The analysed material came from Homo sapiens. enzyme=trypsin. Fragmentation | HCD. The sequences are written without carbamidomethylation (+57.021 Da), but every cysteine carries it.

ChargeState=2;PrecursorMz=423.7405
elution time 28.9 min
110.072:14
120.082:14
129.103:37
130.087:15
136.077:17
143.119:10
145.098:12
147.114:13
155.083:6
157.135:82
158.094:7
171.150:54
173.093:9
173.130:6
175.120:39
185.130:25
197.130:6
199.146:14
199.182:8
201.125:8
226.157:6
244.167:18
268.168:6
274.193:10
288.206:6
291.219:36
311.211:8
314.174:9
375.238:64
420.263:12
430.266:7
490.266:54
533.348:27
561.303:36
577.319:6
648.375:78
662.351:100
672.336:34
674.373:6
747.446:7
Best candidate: ALTADSIR
Certainty: 0.99
Modifications: none
Molecular formula: C35H63N11O13
Mass error: +6.8 ppm
Explained intensity: 50%
Backbone bonds with an ion: 6 of 7
Source protein: Leucine-rich repeat transmembrane protein FLRT1 (FLRT1, Q9NZU1)
Location: 445-452
Species: Homo sapiens
Neutral mass: 845.466 Da
What each peak is:
y1 +R 175.120
y2 +I 288.206
y3 +S 375.238
y4 +D 490.266
y5 +A 561.303
y6 +T 662.351
b2 +AL 185.130
y1-NH3 158.094
b3-H2O 268.168
a2 157.135
int TA-CO 145.098
int TA-H2O 155.083
int TA 173.093
int SI-CO 173.130
int SI 201.125